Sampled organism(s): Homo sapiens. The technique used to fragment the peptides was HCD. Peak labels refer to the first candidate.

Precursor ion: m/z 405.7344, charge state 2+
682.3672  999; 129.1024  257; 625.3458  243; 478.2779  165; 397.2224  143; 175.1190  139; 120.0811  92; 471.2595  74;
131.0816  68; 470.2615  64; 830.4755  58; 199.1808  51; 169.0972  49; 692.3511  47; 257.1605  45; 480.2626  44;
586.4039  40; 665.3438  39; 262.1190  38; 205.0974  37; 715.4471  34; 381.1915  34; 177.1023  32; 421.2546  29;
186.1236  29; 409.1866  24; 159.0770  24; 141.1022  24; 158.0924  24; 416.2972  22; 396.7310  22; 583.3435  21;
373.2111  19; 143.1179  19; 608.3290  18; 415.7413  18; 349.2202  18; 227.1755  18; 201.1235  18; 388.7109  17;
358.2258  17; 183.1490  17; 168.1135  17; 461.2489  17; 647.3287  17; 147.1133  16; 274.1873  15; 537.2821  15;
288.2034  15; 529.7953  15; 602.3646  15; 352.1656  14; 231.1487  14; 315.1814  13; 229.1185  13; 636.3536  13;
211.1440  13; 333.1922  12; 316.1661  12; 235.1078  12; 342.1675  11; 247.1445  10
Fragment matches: imm. F 120.0811 | y1-NH3 158.0924 | b2-H2O 168.1135 | b2-NH3 169.0972 | y1 175.1190 | int(GF-CO) 177.1023 | b2 186.1236 | int(GF) 205.0974 | int(FV) 247.1445 | y2-NH3 257.1605 | int(GFG) 262.1190 | y2 274.1873 | b3-H2O 315.1814 | b3-NH3 316.1661 | b3 333.1922 | int(FGF) 352.1656 | p-H2O++ 396.7310 | p-NH3++ 397.2224 | int(GFGF) 409.1866 | y3 421.2546 | y4-NH3 461.2489 | y4 478.2779 | b5 537.2821 | y5 625.3458 | b6 636.3536 | y6-NH3 665.3438 | y6 682.3672
Putative IDs:
#1 KGFGFVR [99%]
Mods: none
Molecular formula: C39H59N11O8
Theoretical neutral mass: 809.4548 Da
Mass error: -0.7 ppm
Intensity explained: 66%
Observed mass: 809.454 Da
Order not shown by the fragments: none